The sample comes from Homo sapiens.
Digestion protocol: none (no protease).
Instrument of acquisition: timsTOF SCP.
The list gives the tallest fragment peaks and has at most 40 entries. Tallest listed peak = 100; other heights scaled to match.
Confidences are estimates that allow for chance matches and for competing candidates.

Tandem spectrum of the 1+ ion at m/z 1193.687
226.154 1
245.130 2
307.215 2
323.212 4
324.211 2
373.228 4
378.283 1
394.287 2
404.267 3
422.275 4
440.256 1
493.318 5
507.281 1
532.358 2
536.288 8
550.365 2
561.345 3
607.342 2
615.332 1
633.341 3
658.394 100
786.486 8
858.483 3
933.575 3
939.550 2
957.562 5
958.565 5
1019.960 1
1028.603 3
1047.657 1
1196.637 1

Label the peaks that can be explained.
561.345 is y5, 658.394 is y6 +P, 786.486 is y7 +K, 933.575 is y8 +F, 536.288 is b4, 633.341 is b5 +P, 858.483 is b7 +PK, 957.562 is b8 +V, 1028.603 is b9 +A, 615.332 is b5-H2O, 939.550 is b8-H2O, 226.154 is int KP, 245.130 is int PF, 323.212 is int KPP, 373.228 is int PFK, 422.275 is int PPKV, 493.318 is int PPKVA, 958.565 is b8 iso1

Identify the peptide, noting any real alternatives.
YPFKPPKVAF 0.99

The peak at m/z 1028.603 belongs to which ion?
The signal at m/z 1028.603 corresponds to b9, namely the first 9 residues (YPFKPPKVA), charge 1+.

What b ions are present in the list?
b4, b5, b7, b8 and b9.

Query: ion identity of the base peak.
Assignment for m/z 658.394: y6, i.e. the last 6 residues (PPKVAF), charge 1+.

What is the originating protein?
Ubiquitin-conjugating enzyme E2 D2 (UBE2D2, P62837), residues 60 to 69; the same sequence is also encoded elsewhere (other genes: 2).